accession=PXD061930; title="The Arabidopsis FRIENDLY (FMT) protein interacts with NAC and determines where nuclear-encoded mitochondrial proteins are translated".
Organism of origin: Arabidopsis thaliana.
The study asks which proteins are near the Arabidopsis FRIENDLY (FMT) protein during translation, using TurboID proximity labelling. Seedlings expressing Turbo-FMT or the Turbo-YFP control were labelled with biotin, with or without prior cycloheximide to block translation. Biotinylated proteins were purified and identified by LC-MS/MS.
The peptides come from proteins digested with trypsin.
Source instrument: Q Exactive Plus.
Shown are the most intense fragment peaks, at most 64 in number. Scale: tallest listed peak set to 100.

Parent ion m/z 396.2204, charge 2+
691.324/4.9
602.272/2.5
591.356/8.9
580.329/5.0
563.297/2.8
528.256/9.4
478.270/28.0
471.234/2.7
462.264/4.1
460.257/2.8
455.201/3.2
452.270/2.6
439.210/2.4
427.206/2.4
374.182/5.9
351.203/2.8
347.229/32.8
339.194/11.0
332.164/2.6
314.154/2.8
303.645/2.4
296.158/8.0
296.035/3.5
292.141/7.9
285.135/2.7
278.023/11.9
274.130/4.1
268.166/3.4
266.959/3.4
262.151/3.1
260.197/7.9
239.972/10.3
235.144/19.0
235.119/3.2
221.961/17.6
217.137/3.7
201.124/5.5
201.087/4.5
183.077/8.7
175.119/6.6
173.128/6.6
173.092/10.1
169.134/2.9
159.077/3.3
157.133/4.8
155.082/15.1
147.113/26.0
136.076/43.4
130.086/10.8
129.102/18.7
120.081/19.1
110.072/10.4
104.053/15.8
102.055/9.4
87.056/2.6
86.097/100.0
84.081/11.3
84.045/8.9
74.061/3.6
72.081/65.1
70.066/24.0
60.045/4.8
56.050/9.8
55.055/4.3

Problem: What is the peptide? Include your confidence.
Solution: EALMSLK
P(correct): 0.99
Alternatives: n/a

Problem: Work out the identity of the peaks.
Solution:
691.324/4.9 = none
602.272/2.5 = none
591.356/8.9 = y5
580.329/5.0 = none
563.297/2.8 = none
528.256/9.4 = none
478.270/28.0 = y4
471.234/2.7 = none
462.264/4.1 = none
460.257/2.8 = y4-H2O
455.201/3.2 = none
452.270/2.6 = none
439.210/2.4 = none
427.206/2.4 = b4-H2O
374.182/5.9 = none
351.203/2.8 = none
347.229/32.8 = y3
339.194/11.0 = none
332.164/2.6 = int(LMS)
314.154/2.8 = int(LMS-H2O)
303.645/2.4 = none
296.158/8.0 = b3-H2O
296.035/3.5 = none
292.141/7.9 = none
285.135/2.7 = none
278.023/11.9 = none
274.130/4.1 = none
268.166/3.4 = none
266.959/3.4 = none
262.151/3.1 = none
260.197/7.9 = y2
239.972/10.3 = none
235.144/19.0 = none
235.119/3.2 = none
221.961/17.6 = none
217.137/3.7 = none
201.124/5.5 = none
201.087/4.5 = b2
183.077/8.7 = b2-H2O
175.119/6.6 = none
173.128/6.6 = none
173.092/10.1 = a2
169.134/2.9 = none
159.077/3.3 = none
157.133/4.8 = none
155.082/15.1 = none
147.113/26.0 = y1
136.076/43.4 = none
130.086/10.8 = y1-NH3
129.102/18.7 = y1-H2O
120.081/19.1 = none
110.072/10.4 = none
104.053/15.8 = imm M
102.055/9.4 = a1
87.056/2.6 = none
86.097/100.0 = imm L/I
84.081/11.3 = imm K-NH3
84.045/8.9 = imm E-H2O
74.061/3.6 = none
72.081/65.1 = none
70.066/24.0 = none
60.045/4.8 = imm S
56.050/9.8 = none
55.055/4.3 = none

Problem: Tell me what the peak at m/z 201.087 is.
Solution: Peak at m/z 201.087, assigned b2: the first 2 residues (EA), charge 1+.

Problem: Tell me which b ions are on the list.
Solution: b2.

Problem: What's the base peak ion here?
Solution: Ion: imm L/I. m/z: 86.097. Corresponds to the immonium ion of leucine or isoleucine.

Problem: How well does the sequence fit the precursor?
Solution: Theory gives m/z 396.2202; the error is then +0.5 ppm.